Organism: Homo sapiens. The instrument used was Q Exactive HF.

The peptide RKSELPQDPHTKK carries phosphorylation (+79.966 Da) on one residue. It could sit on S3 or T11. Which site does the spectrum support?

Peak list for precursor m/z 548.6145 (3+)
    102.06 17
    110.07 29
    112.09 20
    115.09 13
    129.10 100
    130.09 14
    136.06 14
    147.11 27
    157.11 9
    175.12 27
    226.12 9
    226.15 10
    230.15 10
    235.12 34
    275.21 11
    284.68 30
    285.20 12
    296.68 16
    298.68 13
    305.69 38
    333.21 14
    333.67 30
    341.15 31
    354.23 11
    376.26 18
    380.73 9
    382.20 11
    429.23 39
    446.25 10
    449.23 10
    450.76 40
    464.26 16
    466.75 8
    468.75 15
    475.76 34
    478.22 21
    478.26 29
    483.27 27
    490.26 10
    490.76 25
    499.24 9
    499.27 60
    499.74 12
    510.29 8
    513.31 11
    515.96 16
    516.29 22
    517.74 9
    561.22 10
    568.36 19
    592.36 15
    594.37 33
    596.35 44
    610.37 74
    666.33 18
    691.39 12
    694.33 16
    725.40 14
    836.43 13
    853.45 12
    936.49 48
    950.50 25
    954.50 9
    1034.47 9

The modification lies on S3, hence RKS[Phospho]ELPQDPHTKK. A fit to y5(2+) at 305.69, y8(2+) at 475.76 and y5 at 610.37 is obtained with S3 and not with T11.

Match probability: 99%
Fragment annotation:
- 129.10: y1-H2O
- 610.37: y5
- 936.49: b8-H3PO4
- 596.35: b5-H3PO4
- 305.69: y5(2+)
- 235.12: internal PH
- 475.76: y8(2+)
- 341.15: internal PQD
- 110.07: Imm-H
- 483.27: b4-H3PO4
- 147.11: y1
- 950.50: y8
- 516.29: p-H3PO4(3+) M+1
- 112.09: Imm-R-NH3
- 666.33: a5
- 376.26: y3
- 102.06: Imm-E
- 694.33: b5
- 515.96: p-H3PO4(3+)
- 464.26: internal PHTK
- 296.68: y5-H2O(2+)
- 468.75: b8-H3PO4(2+)
- 592.36: y5-H2O
- 130.09: y1-NH3
- 725.40: y6
- 298.68: b5-H3PO4(2+)
- 836.43: y7-NH3
- 853.45: y7
- 285.20: b2
- 275.21: y2
- 354.23: b3-H3PO4
- 513.31: y4
- 230.15: internal TK
- 226.12: internal PQ
- 1034.47: b8
- 517.74: b8(2+)
- 466.75: y8-H2O(2+)